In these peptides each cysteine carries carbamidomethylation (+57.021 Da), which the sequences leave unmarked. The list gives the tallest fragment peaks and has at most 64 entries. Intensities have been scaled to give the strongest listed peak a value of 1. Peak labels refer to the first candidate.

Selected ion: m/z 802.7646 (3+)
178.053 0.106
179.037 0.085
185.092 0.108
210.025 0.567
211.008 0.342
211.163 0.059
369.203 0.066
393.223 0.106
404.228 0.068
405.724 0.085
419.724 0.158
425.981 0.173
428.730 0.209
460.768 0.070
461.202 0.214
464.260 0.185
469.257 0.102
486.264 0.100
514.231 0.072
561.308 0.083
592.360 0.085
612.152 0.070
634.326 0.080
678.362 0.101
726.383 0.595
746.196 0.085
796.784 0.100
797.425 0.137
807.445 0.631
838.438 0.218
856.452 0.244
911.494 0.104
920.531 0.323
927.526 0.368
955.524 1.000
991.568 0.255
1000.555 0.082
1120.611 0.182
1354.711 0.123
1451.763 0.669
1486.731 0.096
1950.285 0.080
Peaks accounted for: {"y3 +FAR": 393.223, "y4 +A": 464.260, "y5 +K": 592.360, "y7 +SQ": 807.445, "y7(2+)": 404.228, "y8 +I": 920.531, "y8(2+)": 460.768, "y9 +A": 991.568, "y10 +E": 1120.611, "y12 +SF": 1354.711, "y13 +P": 1451.763, "y13(2+)": 726.383, "b4": 486.264, "b8": 856.452, "b8(2+)": 428.730, "b9 +V": 955.524, "b14": 1486.731, "b7-18(2+)": 369.203, "b8-18": 838.438, "b8-18(2+)": 419.724, "b9-18(2+)": 469.257, "b11-18(2+)": 561.308, "a9": 927.526, "PS internal": 185.092, "PSFE internal": 461.202}
Candidate: TLRDPTATVPSFEAISQKAFAR, secure
Elemental formula: C107H172N30O33 | Theoretical neutral mass: 2405.2703 Da | Bond coverage: 11 of 21 | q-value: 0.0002 | Order not shown by the fragments: T1-D4, P5-T8, S11-F12, S16-Q17, F20-R22

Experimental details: Species listed for the study: Leishmania tarentolae and Trypanosoma cruzi cruzi. The proteins had been digested by trypsin. The peptides were measured on Q Exactive.